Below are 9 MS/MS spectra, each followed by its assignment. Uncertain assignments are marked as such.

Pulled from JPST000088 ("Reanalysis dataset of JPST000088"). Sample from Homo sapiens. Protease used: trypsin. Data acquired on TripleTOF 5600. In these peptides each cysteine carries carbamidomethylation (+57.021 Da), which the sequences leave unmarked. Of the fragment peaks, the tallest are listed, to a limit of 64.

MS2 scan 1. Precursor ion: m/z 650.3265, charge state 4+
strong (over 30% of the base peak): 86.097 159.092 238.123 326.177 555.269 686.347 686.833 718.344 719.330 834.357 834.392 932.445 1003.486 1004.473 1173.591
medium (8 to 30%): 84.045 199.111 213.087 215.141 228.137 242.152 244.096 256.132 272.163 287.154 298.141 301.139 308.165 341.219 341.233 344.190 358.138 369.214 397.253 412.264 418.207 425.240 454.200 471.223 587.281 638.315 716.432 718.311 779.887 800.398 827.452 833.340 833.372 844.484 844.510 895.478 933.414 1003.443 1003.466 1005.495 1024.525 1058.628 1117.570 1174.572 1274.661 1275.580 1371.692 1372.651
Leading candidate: ETLVQDNIQWPTGLAVDYHNER
Certainty: good
Molecular formula: C114H172N32O38
Precursor error: +9.9 ppm
Neutral mass: 2597.277 Da
Peak identities: 718.344 [y5], 159.092 [imm W], 932.445 [y7], 686.347 [b6], 1173.591 [y10], 326.177 [b3-H2O], 719.330 [y18³⁺], 555.269 [y4], 86.097 [imm L/I], 834.392 [y14-H2O²⁺], 833.340 [y6], 256.132 [PTG internal], 358.138 [QDN internal], 1371.692 [y12], 418.207 [y3], 425.240 [b4-H2O], 369.214 [PTGL internal], 587.281 [y10²⁺], 800.398 [b7], 344.190 [b3], 1003.466 [y8], 341.219 [LVQ internal], 1005.495 [y17-H2O²⁺], 638.315 [y16³⁺], 213.087 [b2-H2O], 272.163 [TGL internal], 84.045 [imm E-H2O], 471.223 [QDNI internal], 242.152 [GLA internal]

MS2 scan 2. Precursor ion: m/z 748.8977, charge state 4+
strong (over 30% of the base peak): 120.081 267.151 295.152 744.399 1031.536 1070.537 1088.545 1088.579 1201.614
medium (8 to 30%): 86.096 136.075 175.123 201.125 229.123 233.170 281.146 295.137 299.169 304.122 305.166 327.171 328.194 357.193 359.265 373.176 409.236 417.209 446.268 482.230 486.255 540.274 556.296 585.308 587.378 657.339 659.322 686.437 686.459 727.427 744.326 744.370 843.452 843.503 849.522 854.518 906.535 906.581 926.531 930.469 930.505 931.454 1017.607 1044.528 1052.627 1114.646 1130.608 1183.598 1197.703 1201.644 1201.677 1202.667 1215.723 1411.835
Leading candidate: IDGSLVIRPYTPVTSDEDQGYVDLVIK
Certainty: good
Molecular formula: C134H214N32O45
Precursor error: +5.9 ppm
Neutral mass: 2991.562 Da
Peak identities: 744.399 [parent-H2O⁴⁺], 86.096 [imm L/I], 136.075 [imm Y], 906.535 [y8], 373.176 [b4], 854.518 [b8], 229.123 [b2], 201.125 [a2], 587.378 [y5], 486.255 [b5], 359.265 [y3], 849.522 [y7], 686.437 [y6], 931.454 [y17-NH3²⁺], 1114.646 [b10]

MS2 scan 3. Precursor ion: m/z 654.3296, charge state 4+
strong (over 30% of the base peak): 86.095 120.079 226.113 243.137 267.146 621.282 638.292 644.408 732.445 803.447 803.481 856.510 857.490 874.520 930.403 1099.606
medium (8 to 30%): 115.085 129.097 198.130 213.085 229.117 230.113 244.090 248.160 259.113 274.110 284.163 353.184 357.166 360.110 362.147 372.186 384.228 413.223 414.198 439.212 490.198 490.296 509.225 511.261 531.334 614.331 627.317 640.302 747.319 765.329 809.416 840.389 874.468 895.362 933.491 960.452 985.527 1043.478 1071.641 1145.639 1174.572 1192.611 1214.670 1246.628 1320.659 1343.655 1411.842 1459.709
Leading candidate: FFQSFSDALIDEDPQAALEELTK
Certainty: good
Molecular formula: C118H176N26O41
Precursor error: +15.5 ppm
Neutral mass: 2613.289 Da
Peak identities: 86.095 [imm L/I], 803.447 [y7], 120.079 [imm F], 267.146 [a2], 930.403 [b8], 1099.606 [y10], 490.296 [y4], 1043.478 [b9], 248.160 [y2], 985.527 [y9-NH3], 1343.655 [y12]

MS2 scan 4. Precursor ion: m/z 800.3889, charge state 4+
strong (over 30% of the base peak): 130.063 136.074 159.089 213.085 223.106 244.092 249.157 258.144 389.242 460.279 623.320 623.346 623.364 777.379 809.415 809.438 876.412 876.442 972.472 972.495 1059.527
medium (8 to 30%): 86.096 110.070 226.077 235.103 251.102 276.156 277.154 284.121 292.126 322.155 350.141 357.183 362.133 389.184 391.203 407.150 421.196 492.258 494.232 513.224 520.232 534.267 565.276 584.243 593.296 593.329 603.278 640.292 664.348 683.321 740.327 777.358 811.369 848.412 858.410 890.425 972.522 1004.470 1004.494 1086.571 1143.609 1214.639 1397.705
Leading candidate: YLNEYGAPDAGGLEHVPLGWSYWYALEK
Certainty: good
Molecular formula: C152H208N34O43
Precursor error: +4.1 ppm
Neutral mass: 3197.526 Da
Peak identities: 136.074 [imm Y], 159.089 [imm W], 623.346 [y5], 460.279 [y4], 809.415 [y6], 249.157 [a2], 1059.527 [y8], 972.472 [y7], 389.242 [y3], 258.144 [y2-H2O], 664.348 [y16³⁺], 811.369 [b7], 110.070 [imm H], 86.096 [imm L/I], 277.154 [b2], 389.184 [YGAP internal], 391.203 [b3], 276.156 [y2], 520.232 [b4], 740.327 [b6], 890.425 [b8-H2O], 1397.705 [y11-H2O], 251.102 [SY internal]

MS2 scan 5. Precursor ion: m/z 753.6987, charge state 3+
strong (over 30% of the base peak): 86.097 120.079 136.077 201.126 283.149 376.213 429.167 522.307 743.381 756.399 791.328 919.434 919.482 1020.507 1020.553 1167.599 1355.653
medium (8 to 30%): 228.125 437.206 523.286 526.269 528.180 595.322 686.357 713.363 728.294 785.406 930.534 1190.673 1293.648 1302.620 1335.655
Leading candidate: SCDLDSLISTFTYAYFLDK
Certainty: tentative
Neutral mass: 2258.074 Da
Peak identities: 791.328 [b7], 86.097 [imm L/I], 120.079 [imm F], 136.077 [imm Y], 756.399 [y6], 1355.653 [y11], 1020.507 [y8], 437.206 [STFT internal]

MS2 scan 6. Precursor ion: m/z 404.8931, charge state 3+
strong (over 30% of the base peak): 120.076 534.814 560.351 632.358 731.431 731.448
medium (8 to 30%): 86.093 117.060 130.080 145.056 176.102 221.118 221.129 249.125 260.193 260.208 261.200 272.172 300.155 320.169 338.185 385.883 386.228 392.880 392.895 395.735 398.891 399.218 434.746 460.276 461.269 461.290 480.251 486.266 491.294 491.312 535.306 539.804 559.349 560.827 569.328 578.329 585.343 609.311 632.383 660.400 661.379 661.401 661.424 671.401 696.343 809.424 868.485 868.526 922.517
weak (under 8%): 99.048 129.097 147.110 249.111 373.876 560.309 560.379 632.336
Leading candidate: GSSLHVGSDLLK
Certainty: firm
Molecular formula: C52H89N15O18
Precursor error: +5.3 ppm
Neutral mass: 1211.657 Da
Peak identities: 534.814 [y10²⁺], 731.431 [y7], 632.358 [y6], 434.746 [y8²⁺], 398.891 [parent-H2O³⁺], 491.294 [y9²⁺], 260.193 [y2], 868.485 [y8], 578.329 [y11²⁺], 569.328 [y11-H2O²⁺], 399.218 [parent-NH3³⁺], 385.883 [y11³⁺], 147.110 [y1]

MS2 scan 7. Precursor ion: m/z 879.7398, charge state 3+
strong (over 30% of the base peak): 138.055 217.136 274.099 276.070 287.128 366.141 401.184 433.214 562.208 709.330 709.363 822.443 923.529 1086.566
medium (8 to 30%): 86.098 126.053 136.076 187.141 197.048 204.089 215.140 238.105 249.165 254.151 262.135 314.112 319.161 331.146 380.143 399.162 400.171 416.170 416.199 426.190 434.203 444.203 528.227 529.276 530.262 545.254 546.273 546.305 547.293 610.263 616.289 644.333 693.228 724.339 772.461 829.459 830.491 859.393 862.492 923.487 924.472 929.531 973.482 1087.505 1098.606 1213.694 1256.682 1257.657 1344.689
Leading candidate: DCSQAMLNGDTTSGLYTIYLNGDK
Certainty: good
Molecular formula: C110H173N29O42S2
Precursor error: +9.1 ppm
Neutral mass: 2636.198 Da
Peak identities: 709.363 [y6], 822.443 [y7], 276.070 [b2], 1086.566 [y9], 433.214 [y4], 923.487 [y8], 136.076 [imm Y], 1256.682 [y11], 319.161 [y3], 86.098 [imm L/I], 416.199 [MLNG internal], 693.228 [b6], 331.146 [QAM internal], 262.135 [y2], 416.170 [y4-NH3]

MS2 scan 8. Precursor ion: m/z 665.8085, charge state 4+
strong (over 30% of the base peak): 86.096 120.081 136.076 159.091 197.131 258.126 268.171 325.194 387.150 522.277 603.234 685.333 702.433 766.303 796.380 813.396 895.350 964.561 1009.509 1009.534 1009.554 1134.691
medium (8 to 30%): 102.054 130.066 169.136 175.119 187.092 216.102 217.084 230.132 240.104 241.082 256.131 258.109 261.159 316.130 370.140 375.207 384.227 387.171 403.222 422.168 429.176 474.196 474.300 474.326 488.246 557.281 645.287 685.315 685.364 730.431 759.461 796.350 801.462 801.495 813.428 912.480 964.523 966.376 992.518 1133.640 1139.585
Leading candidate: SEQEEYEAEGIAWEPVQYFNNK
Certainty: good
Molecular formula: C119H166N28O42
Precursor error: +12.6 ppm
Neutral mass: 2659.205 Da
Peak identities: 813.396 [y6], 895.350 [b7], 120.081 [imm F], 685.333 [y5], 1009.509 [y8], 159.091 [imm W], 522.277 [y4], 603.234 [b5], 86.096 [imm L/I], 766.303 [b6], 136.076 [imm Y], 796.380 [y6-NH3], 375.207 [y3], 217.084 [b2], 474.196 [b4], 261.159 [y2], 912.480 [y7], 966.376 [b8], 387.171 [AWE internal]

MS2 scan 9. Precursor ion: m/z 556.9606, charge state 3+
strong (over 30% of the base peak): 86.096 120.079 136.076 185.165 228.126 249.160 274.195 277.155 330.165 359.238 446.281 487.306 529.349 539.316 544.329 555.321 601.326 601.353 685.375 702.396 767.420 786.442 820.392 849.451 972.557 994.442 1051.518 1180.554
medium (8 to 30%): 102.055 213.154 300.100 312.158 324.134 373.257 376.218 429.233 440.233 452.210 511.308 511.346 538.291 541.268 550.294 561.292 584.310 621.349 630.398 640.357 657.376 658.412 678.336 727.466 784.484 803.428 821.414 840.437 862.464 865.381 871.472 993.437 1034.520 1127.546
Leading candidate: YIVLESDFTNNVVR
Certainty: firm
Molecular formula: C75H117N19O24
Precursor error: +4.8 ppm
Neutral mass: 1667.860 Da
Peak identities: 702.396 [y6], 487.306 [y4], 86.096 [imm L/I], 136.076 [imm Y], 249.160 [a2], 277.155 [b2], 120.079 [imm F], 601.353 [y5], 1051.518 [y9], 1180.554 [y10], 849.451 [y7], 330.165 [LES internal], 685.375 [y6-NH3], 312.158 [LES-H2O internal], 376.218 [b3], 584.310 [y5-NH3], 373.257 [y3], 102.055 [imm E], 429.233 [VLES internal]